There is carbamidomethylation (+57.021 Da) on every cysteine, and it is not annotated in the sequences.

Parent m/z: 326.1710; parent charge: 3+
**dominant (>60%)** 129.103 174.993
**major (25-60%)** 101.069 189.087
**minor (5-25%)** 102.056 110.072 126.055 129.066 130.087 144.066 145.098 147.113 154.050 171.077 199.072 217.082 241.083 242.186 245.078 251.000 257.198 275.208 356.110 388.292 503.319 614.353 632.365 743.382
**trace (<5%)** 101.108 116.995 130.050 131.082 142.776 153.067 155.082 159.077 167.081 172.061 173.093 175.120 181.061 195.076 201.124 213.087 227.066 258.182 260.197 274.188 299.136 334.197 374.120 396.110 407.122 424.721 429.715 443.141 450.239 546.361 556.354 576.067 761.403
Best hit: GASEEDLKK
Confidence: 99%
PTMs: none
Precursor error: +4.0 ppm
Measured neutral mass: 975.491 Da
Fragment assignments:
- 101.069: a2
- 101.108: imm K
- 102.056: imm E
- 129.066: b2
- 129.103: y1-H2O
- 130.087: y1-NH3
- 147.113: y1
- 257.198: y2-H2O
- 258.182: y2-NH3
- 275.208: y2
- 356.110: int(EED-H2O)
- 374.120: int(EED)
- 388.292: y3
- 424.721: y7 2+
- 503.319: y4
- 614.353: y5-H2O
- 632.365: y5
- 761.403: y6

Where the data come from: Recorded for this sample: material: cell pellet. Proteins were subjected to digestion with trypsin. Instrument for these spectra: Q Exactive.